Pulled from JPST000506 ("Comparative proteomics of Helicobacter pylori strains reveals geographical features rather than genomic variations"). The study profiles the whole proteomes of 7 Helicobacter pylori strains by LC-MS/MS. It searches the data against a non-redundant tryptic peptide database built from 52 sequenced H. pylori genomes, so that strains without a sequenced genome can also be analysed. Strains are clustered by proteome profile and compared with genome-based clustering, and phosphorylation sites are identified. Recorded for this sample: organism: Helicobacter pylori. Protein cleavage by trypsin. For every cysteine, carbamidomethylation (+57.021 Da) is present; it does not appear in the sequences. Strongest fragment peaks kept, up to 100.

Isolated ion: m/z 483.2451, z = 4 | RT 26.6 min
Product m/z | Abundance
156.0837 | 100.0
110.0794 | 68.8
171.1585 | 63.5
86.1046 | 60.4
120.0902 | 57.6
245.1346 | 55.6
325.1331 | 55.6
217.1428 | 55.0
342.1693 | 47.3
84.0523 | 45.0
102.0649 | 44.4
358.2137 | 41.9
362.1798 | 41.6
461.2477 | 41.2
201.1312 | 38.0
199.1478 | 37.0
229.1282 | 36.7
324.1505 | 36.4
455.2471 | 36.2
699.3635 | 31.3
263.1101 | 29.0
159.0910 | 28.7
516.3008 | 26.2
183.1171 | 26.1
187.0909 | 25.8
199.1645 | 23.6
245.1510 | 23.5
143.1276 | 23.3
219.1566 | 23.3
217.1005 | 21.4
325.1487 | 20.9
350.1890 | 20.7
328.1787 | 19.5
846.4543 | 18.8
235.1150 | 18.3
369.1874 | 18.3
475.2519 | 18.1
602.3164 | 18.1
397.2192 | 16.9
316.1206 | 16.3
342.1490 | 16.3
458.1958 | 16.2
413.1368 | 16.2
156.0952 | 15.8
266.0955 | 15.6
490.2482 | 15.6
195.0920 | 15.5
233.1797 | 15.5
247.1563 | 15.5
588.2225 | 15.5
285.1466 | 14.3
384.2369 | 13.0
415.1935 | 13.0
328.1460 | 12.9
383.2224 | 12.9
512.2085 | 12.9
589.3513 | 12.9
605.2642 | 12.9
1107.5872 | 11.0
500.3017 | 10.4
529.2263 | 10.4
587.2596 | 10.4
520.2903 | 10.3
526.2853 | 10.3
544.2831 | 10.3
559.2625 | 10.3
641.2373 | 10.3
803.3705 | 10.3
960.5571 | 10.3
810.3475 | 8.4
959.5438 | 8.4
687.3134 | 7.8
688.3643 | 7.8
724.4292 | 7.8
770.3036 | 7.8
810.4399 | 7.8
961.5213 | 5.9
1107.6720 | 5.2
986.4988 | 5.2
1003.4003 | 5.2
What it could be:
#1 VVFDLNDAEVEPFLWH, probability 0.90
PTMs: none
Molecular formula: C92H128N20O26
Calculated monoisotopic mass: 1928.9309 Da
Precursor error: +10.6 ppm
Matched intensity: 14%
Bonds covered: 6 of 15
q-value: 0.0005
Stretches of unproven order: F3-D4, L5-N6, D7-E11, L14-H16
Fragment assignments: imm W (159.09), b2 (199.15), y2-H2O (324.15), y5(2+) (350.19), y3 (455.25), b4 (461.25), y4 (602.32), b6 (688.36), y5 (699.36)